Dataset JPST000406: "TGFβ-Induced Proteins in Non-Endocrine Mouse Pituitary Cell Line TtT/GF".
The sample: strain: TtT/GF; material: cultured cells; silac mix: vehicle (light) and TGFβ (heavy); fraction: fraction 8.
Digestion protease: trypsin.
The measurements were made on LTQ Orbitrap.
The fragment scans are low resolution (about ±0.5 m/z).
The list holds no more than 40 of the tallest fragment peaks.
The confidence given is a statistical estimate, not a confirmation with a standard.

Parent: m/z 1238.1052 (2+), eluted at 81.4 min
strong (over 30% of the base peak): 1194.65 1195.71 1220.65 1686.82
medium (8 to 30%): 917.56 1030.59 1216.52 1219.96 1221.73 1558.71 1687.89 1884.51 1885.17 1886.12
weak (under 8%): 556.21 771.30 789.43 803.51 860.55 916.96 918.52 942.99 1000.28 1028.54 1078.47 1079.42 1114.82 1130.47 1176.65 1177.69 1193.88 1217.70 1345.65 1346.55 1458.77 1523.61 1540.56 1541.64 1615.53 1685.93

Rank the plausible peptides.
C(cam)SATGNPTPMLEWIGGPSGQLPAK(+6)
Reliability: 99%
Alternative assignments: none

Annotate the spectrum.
y8 = 803.51; y9 = 860.55; y10 = 917.56; y11 = 1030.59; y12 = 1216.52; y13 = 1345.65; y14 = 1458.77; y16 = 1686.82; y18 = 1885.17; y18(2+) = 942.99; y20(2+) = 1028.54; y22(2+) = 1114.82; b8 = 789.43; b11 = 1130.47; b14 = 1558.71; b15 = 1615.53; b8-H2O = 771.30; b14-H2O = 1540.56; b14-NH3 = 1541.64; y10 M+1 = 918.52; y12 M+1 = 1217.70; y13 M+1 = 1346.55; y16 M+1 = 1687.89; y18 M+1 = 1886.12

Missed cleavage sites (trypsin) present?
The peptide contains none.

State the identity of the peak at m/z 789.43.
The peak at m/z 789.43 is assigned to b8, which represents the first 8 residues (CSATGNPT), charge 1+.

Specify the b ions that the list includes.
b8, b11, b14 and b15.